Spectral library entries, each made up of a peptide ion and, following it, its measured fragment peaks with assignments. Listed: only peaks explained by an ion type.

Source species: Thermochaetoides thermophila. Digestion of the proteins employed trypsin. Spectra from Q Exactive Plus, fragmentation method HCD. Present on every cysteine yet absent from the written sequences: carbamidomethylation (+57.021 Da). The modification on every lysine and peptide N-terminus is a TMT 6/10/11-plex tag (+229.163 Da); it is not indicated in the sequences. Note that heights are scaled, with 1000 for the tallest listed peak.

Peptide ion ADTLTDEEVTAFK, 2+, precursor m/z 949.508
230.169 / 959 [intact tag] | 273.211 / 168 [a1] | 301.207 / 259 [b1] | 376.274 / 840 [y1] |
416.233 / 1000 [b2] | 517.280 / 525 [b3] | 523.343 / 576 [y2] | 594.380 / 521 [y3] |
602.370 / 131 [a4] | 630.364 / 519 [b4] | 695.427 / 738 [y4] | 731.411 / 256 [b5] |
794.496 / 477 [y5] | 846.438 / 982 [b6] | 923.538 / 345 [y6] | 940.504 / 869 [prec-18(2+)] |
947.486 / 97 [a7] | 975.478 / 367 [b7] | 1034.569 / 126 [y7-18] | 1052.579 / 754 [y7] |
1076.524 / 115 [a8] | 1104.523 / 803 [b8] | 1167.607 / 227 [y8] | 1185.581 / 86 [b9-18] |
1203.590 / 624 [b9] | 1268.654 / 532 [y9] | 1286.626 / 177 [b10-18] | 1304.632 / 261 [b10] |
1357.666 / 215 [b11-18] | 1375.672 / 226 [b11] | 1381.732 / 181 [y10] | 1482.782 / 414 [y11] |
1522.742 / 159 [b12] | 1597.807 / 145 [y12]
Conf.: 99%

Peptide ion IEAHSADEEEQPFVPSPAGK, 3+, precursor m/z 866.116
169.096 / 17 [internal PA] | 185.091 / 23 [internal PS] | 217.133 / 70 [internal PF-28] | 230.170 / 55 [intact tag] |
245.128 / 129 [internal PF] | 259.091 / 14 [internal EE] | 301.196 / 133 [y4(2+)] | 340.698 / 21 [b4(2+)] |
344.196 / 45 [internal PFV] | 376.275 / 41 [y1] | 384.215 / 16 [b5(2+)] | 387.151 / 14 [internal EEQ] |
393.238 / 35 [y6(2+)] | 410.728 / 24 [b6-18(2+)] | 419.734 / 15 [b6(2+)] | 433.296 / 85 [y2] |
442.773 / 15 [y7(2+)] | 472.295 / 29 [b2] | 477.247 / 122 [b7(2+)] | 504.333 / 51 [y3] |
541.768 / 128 [b8(2+)] | 543.333 / 33 [b3] | 597.285 / 19 [b9-18(2+)] | 601.386 / 295 [y4] |
606.289 / 188 [b9(2+)] | 652.396 / 14 [a4] | 661.805 / 37 [b10-18(2+)] | 670.811 / 295 [b10(2+)] |
680.392 / 75 [b4] | 688.417 / 85 [y5] | 725.836 / 103 [b11-18(2+)] | 734.840 / 397 [b11(2+)] |
767.427 / 39 [b5] | 774.857 / 14 [b12-17(2+)] | 783.366 / 80 [b12(2+)] | 785.471 / 1000 [y6] |
838.463 / 31 [b6] | 848.390 / 15 [b13-17(2+)] | 856.899 / 20 [b13(2+)] | 884.539 / 75 [y7] |
953.487 / 81 [b7] | 1031.609 / 28 [y8] | 1082.522 / 45 [b8] | 1128.658 / 146 [y9] |
1211.571 / 52 [b9] | 1340.613 / 95 [b10] | 1440.676 / 16 [a11] | 1468.671 / 110 [b11]
Conf.: 99%

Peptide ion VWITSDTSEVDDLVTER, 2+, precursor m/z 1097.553
175.118 / 296 [y1] | 230.170 / 762 [intact tag] | 231.097 / 44 [internal TE] | 287.135 / 32 [y2-17] |
301.242 / 494 [a1] | 304.161 / 50 [y2] | 329.237 / 1000 [b1] | 388.181 / 97 [y3-17] |
405.207 / 80 [y3] | 487.323 / 88 [a2] | 504.276 / 41 [y4] | 515.316 / 763 [b2] |
600.405 / 139 [a3] | 617.360 / 840 [y5] | 628.400 / 519 [b3] | 729.449 / 267 [b4] |
732.387 / 560 [y6] | 816.480 / 84 [b5] | 830.382 / 34 [y7-17] | 847.413 / 84 [y7] |
931.507 / 367 [b6] | 946.481 / 198 [y8] | 1032.555 / 148 [b7] | 1088.548 / 289 [prec-18(2+)] |
1101.578 / 35 [b8-18] | 1119.575 / 57 [b8] | 1162.554 / 121 [y10] | 1230.626 / 32 [b9-18] |
1245.598 / 46 [y11-18] | 1248.627 / 179 [b9] | 1263.602 / 463 [y11] | 1347.695 / 65 [b10] |
1378.633 / 81 [y12] | 1462.721 / 131 [b11] | 1465.660 / 246 [y13] | 1548.697 / 45 [y14-18] |
1566.706 / 414 [y14] | 1577.747 / 179 [b12] | 1679.801 / 159 [y15] | 1690.838 / 41 [b13] |
1865.872 / 127 [y16]
Conf.: 99%

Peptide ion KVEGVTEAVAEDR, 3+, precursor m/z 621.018
158.092 / 100 [y1-17] | 175.119 / 1000 [y1] | 230.170 / 532 [intact tag] | 290.145 / 431 [y2] |
294.217 / 72 [b1(2+)] | 408.272 / 283 [b3(2+)] | 436.781 / 165 [b4(2+)] | 486.317 / 178 [b5(2+)] |
490.225 / 103 [y4] | 536.840 / 163 [b6(2+)] | 589.287 / 86 [y5] | 601.362 / 564 [b7(2+)] |
615.014 / 196 [prec-18(3+)] | 615.348 / 260 [prec-17(3+)] | 636.880 / 758 [b8(2+)] | 660.329 / 217 [y6] |
686.416 / 370 [b9(2+)] | 721.932 / 209 [b10(2+)] | 786.457 / 158 [b11(2+)] | 789.373 / 107 [y7] |
843.964 / 313 [b12(2+)] | 844.471 / 526 [b12(2+)+i] | 890.419 / 224 [y8] | 1046.508 / 180 [y10] |
1175.550 / 106 [y11] | 1274.611 / 70 [y12] | 1275.617 / 70 [y12+i]
Conf.: 99%